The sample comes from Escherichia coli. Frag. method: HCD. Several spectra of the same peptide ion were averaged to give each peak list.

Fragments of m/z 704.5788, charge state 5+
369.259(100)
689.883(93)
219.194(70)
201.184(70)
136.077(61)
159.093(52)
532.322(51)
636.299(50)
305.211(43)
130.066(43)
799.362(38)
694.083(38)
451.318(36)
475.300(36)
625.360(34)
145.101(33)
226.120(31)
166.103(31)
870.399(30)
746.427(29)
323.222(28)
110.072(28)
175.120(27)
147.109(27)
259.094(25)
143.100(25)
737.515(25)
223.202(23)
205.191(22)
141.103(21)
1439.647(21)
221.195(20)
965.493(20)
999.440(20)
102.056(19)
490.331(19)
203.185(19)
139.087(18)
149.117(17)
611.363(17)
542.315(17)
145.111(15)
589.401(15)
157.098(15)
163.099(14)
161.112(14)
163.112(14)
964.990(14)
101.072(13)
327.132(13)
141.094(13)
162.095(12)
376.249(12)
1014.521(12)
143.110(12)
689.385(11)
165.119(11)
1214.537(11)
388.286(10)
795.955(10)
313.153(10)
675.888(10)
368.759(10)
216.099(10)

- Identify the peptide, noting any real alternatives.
  [iTRAQ8plex]-K[iTRAQ8plex]PDNWEIVGK[iTRAQ8plex]PQSQEAYGC[Carbamidomethyl]MLR
Conf.: high
Close rivals: none

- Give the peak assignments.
  175.12: y1 +R, 636.30: y5, 799.36: y6 +Y, 870.40: y7 +A, 999.44: y8 +E, 1214.54: y10 +SQ, 1439.65: y12 +PQ, 964.99: y14 2+ +GK[iTRAQ8plex], 1014.52: y15 2+ +V, 737.52: b1 +[iTRAQ8plex]-K[iTRAQ8plex], 369.26: b1 2+, 475.30: b3 2+ +PD, 532.32: b4 2+ +N, 625.36: b5 2+ +W, 689.88: b6 2+ +E, 746.43: b7 2+ +I, 795.96: b8 2+ +V, 694.08: b10 3+ +GK[iTRAQ8plex], 157.10: int VG, 216.10: int QS, 226.12: int PQ, 313.15: int PQS, 327.13: int PDN, 490.33: int GK[iTRAQ8plex], 589.40: int VGK[iTRAQ8plex], 101.07: imm. Q, 102.06: imm. E, 136.08: imm. Y, 159.09: imm. W, 305.21: whole tag, 965.49: y14 2+ isotope

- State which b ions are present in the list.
  b1, b3, b4, b5, b6, b7, b8 and b10.

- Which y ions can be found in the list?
  y1, y5, y6, y7, y8, y10, y12, y14 and y15.